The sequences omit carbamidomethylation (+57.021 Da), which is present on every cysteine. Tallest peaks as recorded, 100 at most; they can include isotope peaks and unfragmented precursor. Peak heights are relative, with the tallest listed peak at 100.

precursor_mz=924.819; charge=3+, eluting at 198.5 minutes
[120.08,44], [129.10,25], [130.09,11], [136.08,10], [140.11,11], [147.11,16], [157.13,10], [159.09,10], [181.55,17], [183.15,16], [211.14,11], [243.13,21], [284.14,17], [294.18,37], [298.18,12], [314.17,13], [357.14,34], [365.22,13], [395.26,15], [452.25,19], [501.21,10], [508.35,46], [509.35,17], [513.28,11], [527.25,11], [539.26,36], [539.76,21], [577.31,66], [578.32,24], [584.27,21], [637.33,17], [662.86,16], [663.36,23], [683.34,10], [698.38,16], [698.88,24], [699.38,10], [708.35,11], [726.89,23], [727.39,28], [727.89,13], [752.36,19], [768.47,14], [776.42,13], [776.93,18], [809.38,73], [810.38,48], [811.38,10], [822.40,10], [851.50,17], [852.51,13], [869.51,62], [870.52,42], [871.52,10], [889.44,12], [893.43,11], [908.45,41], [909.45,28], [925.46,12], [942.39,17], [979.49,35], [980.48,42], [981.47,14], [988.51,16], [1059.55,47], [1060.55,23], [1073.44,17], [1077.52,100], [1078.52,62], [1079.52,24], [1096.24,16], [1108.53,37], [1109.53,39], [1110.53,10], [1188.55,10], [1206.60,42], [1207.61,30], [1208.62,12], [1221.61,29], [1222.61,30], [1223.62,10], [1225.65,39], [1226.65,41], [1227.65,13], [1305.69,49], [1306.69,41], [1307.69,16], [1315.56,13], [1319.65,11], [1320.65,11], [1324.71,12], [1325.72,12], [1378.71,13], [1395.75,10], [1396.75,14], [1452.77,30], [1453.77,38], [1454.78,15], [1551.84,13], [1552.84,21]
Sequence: (prop)-KPLLPYTPGSDVAGVIEAVGDNASAFK
Certainty: 0.30
Alternative assignments: K(prop)PLLPYTPGSDVAGVIEAVGDNASAFK, 0.10
Fragment ions, taking the likeliest candidate: y(1) (147.11), y(2) (294.18), y(3) (365.22), y(4) (452.25), y(6) (637.33), y(7) (752.36), y(8) (809.38), y(9) (908.45), y(10) (979.49), y(11) (1108.53), y(12) (1221.61), b(3) (395.26), b(4) (508.35), b(6) (768.47), b(7) (869.51), b(11) (1225.65), b(12) (1324.71), b(12)²⁺ (662.86), b(13) (1395.75), b(13)²⁺ (698.38), b(14) (1452.77), b(14)²⁺ (726.89), b(15) (1551.84), b(15)²⁺ (776.42), y(1)-H2O (129.10), y(1)-NH3 (130.09), b(7)-H2O (851.50), a(1) (157.13), internal-PL-CO (183.15), internal-PL (211.14), internal-IE (243.13), internal-IEA (314.17), internal-PGSD (357.14), internal-PGSDVA (527.25), immonium F (120.08), immonium Y (136.08), b(4) iso1 (509.35), b(12)²⁺ iso1 (663.36), b(13)²⁺ iso1 (698.88), b(13)²⁺ iso2 (699.38), b(14)²⁺ iso1 (727.39), b(14)²⁺ iso2 (727.89), b(15)²⁺ iso1 (776.93), y(8) iso1 (810.38), y(8) iso2 (811.38), b(7)-H2O iso1 (852.51), b(7) iso1 (870.52), b(7) iso2 (871.52), y(9) iso1 (909.45), y(11) iso1 (1109.53), y(11) iso2 (1110.53), y(12) iso1 (1222.61), y(12) iso2 (1223.62), b(11) iso1 (1226.65), b(11) iso2 (1227.65), b(12) iso1 (1325.72), b(13) iso1 (1396.75), b(14) iso1 (1453.77), b(14) iso2 (1454.78), b(15) iso1 (1552.84)

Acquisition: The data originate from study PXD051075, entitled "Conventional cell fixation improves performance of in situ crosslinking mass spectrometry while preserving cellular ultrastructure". The study's record names Escherichia coli and Homo sapiens. The peptides result from digestion with trypsin. MS/MS on Orbitrap Eclipse, fragmentation by HCD.